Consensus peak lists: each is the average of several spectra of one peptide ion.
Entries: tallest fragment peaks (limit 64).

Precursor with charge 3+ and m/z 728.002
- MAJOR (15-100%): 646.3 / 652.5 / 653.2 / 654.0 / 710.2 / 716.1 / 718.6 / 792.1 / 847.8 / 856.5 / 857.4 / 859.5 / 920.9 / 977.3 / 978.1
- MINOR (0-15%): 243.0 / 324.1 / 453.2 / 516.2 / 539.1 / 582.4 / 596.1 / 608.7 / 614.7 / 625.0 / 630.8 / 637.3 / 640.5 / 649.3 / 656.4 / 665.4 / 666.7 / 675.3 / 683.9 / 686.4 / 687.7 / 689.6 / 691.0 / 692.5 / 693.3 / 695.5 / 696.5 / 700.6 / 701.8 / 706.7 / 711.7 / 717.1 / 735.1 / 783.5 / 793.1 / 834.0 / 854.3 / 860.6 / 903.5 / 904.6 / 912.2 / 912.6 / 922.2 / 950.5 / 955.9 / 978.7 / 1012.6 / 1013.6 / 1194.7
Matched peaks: b3-H2O+ = 324.1, b4-H2O+ = 453.2, y4+ = 516.2, y15+++ = 614.7, y10++ = 625.0, y16-H2O+++ or y16-NH3+++ = 646.3, y5+ or y11++ = 653.2, y12++ = 735.1, y13++ = 792.1, b14++ = 834.0, y14-H2O++ or y14-NH3++ = 847.8, y14++ = 856.5, b7-H2O+ = 859.5, b7-H2O+ isotope = 860.6, y15-H2O++ or y15-NH3++ = 912.2, y15++ = 920.9, y16++ = 977.3
Call: EVLEENYGGDYIM[Oxidation]HPPFR (confidence 0.99)
Mods: oxidation on M13; Formula: C98H140N24O31S; Calculated mass: 2180.9837 Da; Intensity explained: 47%; Cleavages seen: 7 of 17; Species: Schizosaccharomyces pombe; Order not shown by the fragments: E1-V2, Y7-G8, G9-H14, P15-R18

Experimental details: The sample was taken from Schizosaccharomyces pombe. Fragmentation: CID. Fragment m/z values are accurate only to about 0.5.